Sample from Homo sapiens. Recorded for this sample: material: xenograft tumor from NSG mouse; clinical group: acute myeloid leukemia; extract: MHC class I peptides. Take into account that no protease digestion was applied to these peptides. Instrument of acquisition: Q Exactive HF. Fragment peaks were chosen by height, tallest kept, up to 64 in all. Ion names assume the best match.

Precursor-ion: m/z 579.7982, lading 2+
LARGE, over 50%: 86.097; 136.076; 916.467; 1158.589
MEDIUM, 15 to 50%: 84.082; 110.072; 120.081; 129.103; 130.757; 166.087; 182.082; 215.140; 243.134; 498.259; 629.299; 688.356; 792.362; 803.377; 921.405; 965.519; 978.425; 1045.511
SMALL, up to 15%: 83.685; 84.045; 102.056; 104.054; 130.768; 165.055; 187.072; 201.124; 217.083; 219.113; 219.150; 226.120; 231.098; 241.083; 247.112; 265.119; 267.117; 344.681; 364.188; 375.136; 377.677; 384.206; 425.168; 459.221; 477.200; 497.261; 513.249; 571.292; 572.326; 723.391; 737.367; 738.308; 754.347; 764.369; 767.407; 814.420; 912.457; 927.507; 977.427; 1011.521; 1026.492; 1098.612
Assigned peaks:
166.09: y1 +F
688.36: y5
344.68: y5++
803.38: y6 +D
916.47: y7 +L
1045.51: y8 +E
243.13: b2 +LE
497.26: b8++
215.14: a2
571.29: precursor-NH3++
1158.59: precursor
84.05: imm. E-H2O
86.10: imm. L/I
102.06: imm. E
110.07: imm. H
120.08: imm. F
Possible sequences:
1. LELDQRTHF | confident
Modified residues: none
Formula: C51H79N15O16
Calculated mass: 1157.5829 Da
Error: -0.9 ppm
Matched intensity: 47%
Bonds covered: 5 of 8
Protein match: RAC-beta serine/threonine-protein kinase (AKT2, P31751)
Position in protein: 462-470
Species: Homo sapiens
Observed mass: 1157.582 Da
Residues the ladder does not order: Q5-H8
Likely interfering peptide: GRFHMYEGY [z=2] - y1 182.08, b4 498.26, b5 629.30, b6 792.36, b7 921.41, b8 978.43